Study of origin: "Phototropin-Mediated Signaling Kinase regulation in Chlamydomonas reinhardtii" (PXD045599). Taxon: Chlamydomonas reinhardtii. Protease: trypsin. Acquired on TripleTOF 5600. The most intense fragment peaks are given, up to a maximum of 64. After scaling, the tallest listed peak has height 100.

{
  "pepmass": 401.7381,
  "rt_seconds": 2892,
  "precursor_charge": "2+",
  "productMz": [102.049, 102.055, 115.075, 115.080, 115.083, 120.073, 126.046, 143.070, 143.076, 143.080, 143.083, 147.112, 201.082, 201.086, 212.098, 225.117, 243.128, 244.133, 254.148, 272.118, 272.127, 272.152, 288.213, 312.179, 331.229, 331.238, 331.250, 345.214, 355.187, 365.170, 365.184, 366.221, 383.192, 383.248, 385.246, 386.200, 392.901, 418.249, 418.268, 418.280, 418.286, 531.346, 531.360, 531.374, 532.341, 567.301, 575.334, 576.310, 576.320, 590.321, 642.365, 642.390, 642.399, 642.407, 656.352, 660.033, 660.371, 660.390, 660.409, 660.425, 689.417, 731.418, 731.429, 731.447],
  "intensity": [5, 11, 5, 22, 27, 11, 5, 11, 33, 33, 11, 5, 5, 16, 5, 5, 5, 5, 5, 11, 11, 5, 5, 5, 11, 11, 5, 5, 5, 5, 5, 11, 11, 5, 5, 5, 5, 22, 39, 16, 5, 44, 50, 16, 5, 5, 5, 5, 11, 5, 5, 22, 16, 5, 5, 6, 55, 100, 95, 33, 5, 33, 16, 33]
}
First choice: AAELSALK
Est. probability: 95%
Molecular formula: C35H63N9O12
Precursor error: +2.5 ppm
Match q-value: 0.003
Species: Chlamydomonas reinhardtii
Precursor neutral mass: 801.462 Da
Residues whose order the peaks leave open: A6-L7
Peak identities: 660.390 is y6 | 531.346 is y5 | 418.268 is y4 | 143.080 is b2 | 642.390 is y6-H2O | 731.429 is y7 | 102.055 is imm. E | 272.127 is b3 | 331.238 is y3 | 366.221 is y7++ | 147.112 is y1 | 244.133 is a3 | 385.246 is internal LSAL | 656.352 is b7